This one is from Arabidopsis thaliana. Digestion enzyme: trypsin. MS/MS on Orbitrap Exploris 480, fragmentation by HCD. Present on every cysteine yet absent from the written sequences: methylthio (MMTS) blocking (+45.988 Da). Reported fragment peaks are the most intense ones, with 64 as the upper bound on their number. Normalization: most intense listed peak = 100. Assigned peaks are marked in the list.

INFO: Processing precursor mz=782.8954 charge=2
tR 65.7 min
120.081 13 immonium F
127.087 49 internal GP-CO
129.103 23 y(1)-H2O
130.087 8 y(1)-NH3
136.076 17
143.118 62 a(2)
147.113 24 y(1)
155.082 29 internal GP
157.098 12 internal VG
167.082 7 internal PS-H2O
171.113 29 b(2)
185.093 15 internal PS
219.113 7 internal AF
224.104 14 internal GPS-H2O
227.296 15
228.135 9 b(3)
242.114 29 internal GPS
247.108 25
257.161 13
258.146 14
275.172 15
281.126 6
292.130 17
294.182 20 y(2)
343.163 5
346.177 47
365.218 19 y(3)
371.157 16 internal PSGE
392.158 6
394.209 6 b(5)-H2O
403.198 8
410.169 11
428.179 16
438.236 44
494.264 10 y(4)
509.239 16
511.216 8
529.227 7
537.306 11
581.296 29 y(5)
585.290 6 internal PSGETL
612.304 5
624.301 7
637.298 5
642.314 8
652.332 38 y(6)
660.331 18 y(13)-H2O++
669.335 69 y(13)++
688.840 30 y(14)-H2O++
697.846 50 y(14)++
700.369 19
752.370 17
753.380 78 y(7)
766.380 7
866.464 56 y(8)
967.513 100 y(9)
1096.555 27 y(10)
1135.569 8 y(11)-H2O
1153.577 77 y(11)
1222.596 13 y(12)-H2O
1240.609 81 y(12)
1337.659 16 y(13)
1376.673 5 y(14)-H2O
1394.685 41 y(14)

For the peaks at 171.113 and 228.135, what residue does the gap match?
Peak-to-peak difference 57.022; matches glycine (G), residue mass 57.021.

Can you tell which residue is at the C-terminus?
Residue: lysine (K).

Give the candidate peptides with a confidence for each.
AVGPSGETLTASEAFK
How sure: almost certain, 99%

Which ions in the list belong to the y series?
y1, y2, y3, y4, y5, y6, y7, y8, y9, y10, y11, y12, y13 and y14.

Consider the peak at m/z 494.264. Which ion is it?
That's y(4) at m/z 494.264, in other words the last 4 residues (EAFK), charge 1+.

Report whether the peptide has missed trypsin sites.
None.

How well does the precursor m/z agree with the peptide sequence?
Expected m/z 782.8963; deviation -1.2 ppm.